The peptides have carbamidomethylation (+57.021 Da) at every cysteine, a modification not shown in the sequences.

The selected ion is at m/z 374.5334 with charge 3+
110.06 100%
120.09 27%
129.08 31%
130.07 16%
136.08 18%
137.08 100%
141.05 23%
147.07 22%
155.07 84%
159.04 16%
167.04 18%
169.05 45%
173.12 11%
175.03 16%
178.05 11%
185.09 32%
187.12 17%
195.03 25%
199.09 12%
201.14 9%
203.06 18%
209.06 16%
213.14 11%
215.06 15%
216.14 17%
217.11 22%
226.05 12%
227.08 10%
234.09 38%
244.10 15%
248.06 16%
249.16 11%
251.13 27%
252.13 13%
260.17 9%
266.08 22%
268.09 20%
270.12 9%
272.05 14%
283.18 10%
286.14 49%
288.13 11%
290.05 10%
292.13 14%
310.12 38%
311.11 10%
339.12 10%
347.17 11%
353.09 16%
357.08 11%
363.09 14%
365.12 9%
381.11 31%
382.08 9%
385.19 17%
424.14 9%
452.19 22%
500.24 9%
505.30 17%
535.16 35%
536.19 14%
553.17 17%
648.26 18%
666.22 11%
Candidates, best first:
1) ADGHAATLVMK[Label:13C(6)15N(2)] | very high
PTMs: a heavy SILAC label on K11 | Formula: C41[13C]6H80N12[15N]2O15S | Calculated monoisotopic mass: 1120.5790 Da | Matched intensity: 38% | Bond coverage: 7 of 10 | From protein: Conserved oligomeric Golgi complex subunit 7 (COG7, P83436) | Taxon: Homo sapiens
Ion assignments: {"110.06": "immonium H", "137.08": "y1-H2O", "155.07": "y1", "159.04": "a2", "169.05": "b2-H2O", "187.12": "b2", "216.14": "a3", "244.10": "b3", "286.14": "y2", "381.11": "b4", "382.08": "b4 13C", "385.19": "y3", "452.19": "b5"}

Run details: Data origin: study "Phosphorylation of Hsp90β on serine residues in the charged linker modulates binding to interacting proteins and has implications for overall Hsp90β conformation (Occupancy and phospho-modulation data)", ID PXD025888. Derived from Homo sapiens. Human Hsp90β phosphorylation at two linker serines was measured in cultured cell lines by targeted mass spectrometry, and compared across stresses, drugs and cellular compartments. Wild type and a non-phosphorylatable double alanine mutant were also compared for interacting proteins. Data were collected on Orbitrap Fusion. Fragment masses are of low resolution, good to about 0.5 m/z.